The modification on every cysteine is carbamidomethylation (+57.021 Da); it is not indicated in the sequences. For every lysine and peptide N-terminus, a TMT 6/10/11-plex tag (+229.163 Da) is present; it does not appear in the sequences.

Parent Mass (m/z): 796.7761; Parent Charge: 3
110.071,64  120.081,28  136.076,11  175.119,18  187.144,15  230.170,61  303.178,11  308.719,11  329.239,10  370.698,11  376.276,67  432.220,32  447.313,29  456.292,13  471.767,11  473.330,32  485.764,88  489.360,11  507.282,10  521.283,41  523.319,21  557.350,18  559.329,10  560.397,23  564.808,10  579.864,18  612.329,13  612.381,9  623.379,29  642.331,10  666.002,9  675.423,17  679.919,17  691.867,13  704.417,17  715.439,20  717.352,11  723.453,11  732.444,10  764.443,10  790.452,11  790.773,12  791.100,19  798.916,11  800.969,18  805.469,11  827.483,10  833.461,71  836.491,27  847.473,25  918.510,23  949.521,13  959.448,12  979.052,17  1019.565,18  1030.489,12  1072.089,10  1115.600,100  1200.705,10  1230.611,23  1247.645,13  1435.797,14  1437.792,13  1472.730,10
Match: ESLKELSLAGNALGDEGAR
Conf.: 0.99
Alternative assignments: nothing close
Modifications: only the fixed ones; Molecular formula: C96[13C]8H176N26[15N]2O35; Calculated monoisotopic mass: 2387.3062 Da; Error: +0.1 ppm; Matched intensity: 30%; Backbone bonds with an ion: 13 of 18; Protein match: Ribonuclease inhibitor (RNH1, A0ABI7W5Q9); Location: 322-340; Species: Felis catus; Residues whose order the peaks leave open: E1-L3, G10-N11, L13-D15
Assignments: [(175.119, "y1"), (303.178, "y3"), (432.220, "y4"), (717.352, "y7"), (959.448, "y10"), (1030.489, "y11"), (1230.611, "y13"), (1472.730, "y15"), (559.329, "b3"), (523.319, "b5^2+"), (579.864, "b6^2+"), (623.379, "b7^2+"), (679.919, "b8^2+"), (715.439, "b9^2+"), (800.969, "b11^2+"), (836.491, "b12^2+"), (979.052, "b15^2+"), (1072.089, "b17^2+"), (827.483, "b12-H2O^2+"), (790.773, "precursor-H2O^3+"), (791.100, "precursor-NH3^3+"), (230.170, "cleaved tag")]

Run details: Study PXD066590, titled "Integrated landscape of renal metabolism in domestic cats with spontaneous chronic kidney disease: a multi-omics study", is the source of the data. Biological source: Felis catus. The protein sample was treated with trypsin for digestion. Measurements were performed with Orbitrap Fusion Lumos as the instrument.